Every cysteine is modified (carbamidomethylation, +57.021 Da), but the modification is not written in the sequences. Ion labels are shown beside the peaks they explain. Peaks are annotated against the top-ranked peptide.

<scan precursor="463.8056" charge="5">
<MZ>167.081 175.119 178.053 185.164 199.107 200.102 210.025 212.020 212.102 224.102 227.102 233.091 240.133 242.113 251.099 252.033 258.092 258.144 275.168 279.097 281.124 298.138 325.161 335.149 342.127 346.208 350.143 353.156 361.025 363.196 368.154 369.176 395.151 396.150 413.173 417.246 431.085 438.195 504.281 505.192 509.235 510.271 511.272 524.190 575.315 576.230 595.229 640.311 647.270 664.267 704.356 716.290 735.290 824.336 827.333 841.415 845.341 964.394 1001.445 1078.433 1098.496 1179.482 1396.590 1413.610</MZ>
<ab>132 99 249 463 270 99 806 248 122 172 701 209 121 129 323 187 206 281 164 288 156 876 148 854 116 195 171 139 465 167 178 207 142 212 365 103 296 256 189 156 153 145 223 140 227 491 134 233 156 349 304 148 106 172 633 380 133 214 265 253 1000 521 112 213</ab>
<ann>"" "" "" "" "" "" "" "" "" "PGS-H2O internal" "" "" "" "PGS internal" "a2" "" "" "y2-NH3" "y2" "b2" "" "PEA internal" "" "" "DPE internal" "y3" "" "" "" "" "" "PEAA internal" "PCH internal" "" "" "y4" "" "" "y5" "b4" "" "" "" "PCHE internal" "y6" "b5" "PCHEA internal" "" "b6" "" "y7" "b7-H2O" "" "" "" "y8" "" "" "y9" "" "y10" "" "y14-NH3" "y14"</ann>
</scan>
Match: YDPEAASAPGSGNPCHEASAAQK
How sure: secure, 99%
Also possible: none
Modified residues: only the fixed ones | Precursor error: -0.2 ppm | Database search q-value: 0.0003 | Protein match: Dermcidin (DCD, P81605) | Protein positions: 20-42 | Organism: Homo sapiens | Termini: one end was not made by the enzyme

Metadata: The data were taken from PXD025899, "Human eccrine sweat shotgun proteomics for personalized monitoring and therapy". The sample is from Homo sapiens. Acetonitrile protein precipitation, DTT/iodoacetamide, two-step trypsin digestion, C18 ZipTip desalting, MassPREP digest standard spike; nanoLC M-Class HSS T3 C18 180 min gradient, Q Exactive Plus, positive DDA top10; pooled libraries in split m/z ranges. Cleavage enzyme: trypsin. MS instrument: Q Exactive Plus. Where isotope peaks gave a fragment's charge, it was converted to its singly charged m/z.